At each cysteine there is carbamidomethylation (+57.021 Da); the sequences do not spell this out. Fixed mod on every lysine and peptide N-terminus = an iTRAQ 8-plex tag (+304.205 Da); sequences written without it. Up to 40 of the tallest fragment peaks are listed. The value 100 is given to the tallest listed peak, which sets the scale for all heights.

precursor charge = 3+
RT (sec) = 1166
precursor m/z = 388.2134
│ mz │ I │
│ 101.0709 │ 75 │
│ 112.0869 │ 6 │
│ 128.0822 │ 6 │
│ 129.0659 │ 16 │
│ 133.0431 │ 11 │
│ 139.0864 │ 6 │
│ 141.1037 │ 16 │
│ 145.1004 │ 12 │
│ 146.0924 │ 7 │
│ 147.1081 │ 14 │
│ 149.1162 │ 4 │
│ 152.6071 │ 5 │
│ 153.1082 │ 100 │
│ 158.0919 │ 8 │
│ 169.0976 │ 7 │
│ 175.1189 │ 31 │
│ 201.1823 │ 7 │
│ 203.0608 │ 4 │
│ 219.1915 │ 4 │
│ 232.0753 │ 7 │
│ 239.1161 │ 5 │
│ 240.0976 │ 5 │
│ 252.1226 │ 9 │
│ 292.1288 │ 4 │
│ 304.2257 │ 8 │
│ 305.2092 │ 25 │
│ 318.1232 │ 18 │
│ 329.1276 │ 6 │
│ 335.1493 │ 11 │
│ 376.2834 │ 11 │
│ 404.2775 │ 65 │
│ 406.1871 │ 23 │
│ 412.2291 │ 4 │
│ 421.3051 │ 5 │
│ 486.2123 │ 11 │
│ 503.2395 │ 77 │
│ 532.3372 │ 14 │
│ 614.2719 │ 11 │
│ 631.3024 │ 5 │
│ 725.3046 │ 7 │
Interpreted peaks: 175.1189 -> y1, 335.1493 -> y2, 406.1871 -> y3, 503.2395 -> y4, 252.1226 -> y4(2+), 631.3024 -> y5, 404.2775 -> b1, 532.3372 -> b2, 158.0919 -> y1-NH3, 318.1232 -> y2-NH3, 486.2123 -> y4-NH3, 614.2719 -> y5-NH3, 376.2834 -> a1, 141.1037 -> internal PA-CO, 169.0976 -> internal PA, 232.0753 -> internal AC, 329.1276 -> internal PAC, 101.0709 -> imm Q, 112.0869 -> imm R-NH3, 133.0431 -> imm C(cam)
Sequences that fit:
1. VQQPACR, high
Modifications: only the fixed ones
Elemental formula: C41[13C]7H83N16[15N]O14S
Bonds covered: 6 of 6
Measured neutral mass: 1161.618 Da
Order not fixed by the main ion series: none

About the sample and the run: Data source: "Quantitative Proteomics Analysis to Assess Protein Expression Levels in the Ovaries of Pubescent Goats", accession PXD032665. The sample material stems from Capra hircus. Sample conditions: strain: Anhui white goat; material: ovary; itraq mix: prepubertal and pubertal ovaries. The protein sample was treated with trypsin for digestion. Instrument used: Q Exactive HF.